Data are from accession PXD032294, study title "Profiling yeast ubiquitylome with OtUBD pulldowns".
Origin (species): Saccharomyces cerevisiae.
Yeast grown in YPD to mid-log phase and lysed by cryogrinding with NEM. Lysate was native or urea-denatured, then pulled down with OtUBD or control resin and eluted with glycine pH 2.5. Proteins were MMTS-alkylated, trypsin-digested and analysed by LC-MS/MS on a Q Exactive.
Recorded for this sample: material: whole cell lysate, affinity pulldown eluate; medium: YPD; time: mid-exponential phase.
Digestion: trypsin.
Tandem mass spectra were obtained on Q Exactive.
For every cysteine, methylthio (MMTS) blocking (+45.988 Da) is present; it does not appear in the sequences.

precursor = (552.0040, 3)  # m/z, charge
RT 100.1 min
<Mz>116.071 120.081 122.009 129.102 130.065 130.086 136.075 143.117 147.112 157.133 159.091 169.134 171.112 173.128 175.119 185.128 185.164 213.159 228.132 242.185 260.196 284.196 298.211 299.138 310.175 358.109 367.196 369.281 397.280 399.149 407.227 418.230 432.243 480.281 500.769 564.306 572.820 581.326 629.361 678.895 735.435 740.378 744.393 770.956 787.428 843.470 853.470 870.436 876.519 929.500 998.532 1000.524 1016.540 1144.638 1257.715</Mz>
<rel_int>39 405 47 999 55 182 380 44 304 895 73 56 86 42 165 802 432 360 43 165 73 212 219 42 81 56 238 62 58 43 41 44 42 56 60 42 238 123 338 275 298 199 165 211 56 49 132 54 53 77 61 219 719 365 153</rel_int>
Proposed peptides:
1. LALVIKSGKYTLGYK, 99%
PTMs: none; Elemental formula: C79H132N18O20; Error: +2.2 ppm; Share of listed intensity explained: 80%; Cleavages seen: 13 of 14; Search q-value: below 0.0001; Protein: Large ribosomal subunit protein eL30 (RPL30, P14120); Position in protein: 14-28; Organism: Saccharomyces cerevisiae
Marked peaks: 129.10 -> y1-H2O, 157.13 -> a2, 185.13 -> b2, 1016.54 -> y9, 185.16 -> int. LV-CO, 136.08 -> imm(Y), 1144.64 -> y10, 213.16 -> int. LV, 629.36 -> y11++, 147.11 -> y1, 735.44 -> y13++, 678.90 -> y12++, 367.20 -> y3, 572.82 -> y10++, 298.21 -> b3, 284.20 -> int. ALV, 770.96 -> y14++, 130.09 -> y1-NH3, 242.19 -> int. IK, 744.39 -> y6, 1257.72 -> y11, 581.33 -> y5, 171.11 -> int. LG, 310.18 -> y2, 929.50 -> y8, 998.53 -> y9-H2O, 397.28 -> b4, 480.28 -> y4, 143.12 -> int. LG-CO, 564.31 -> y5-NH3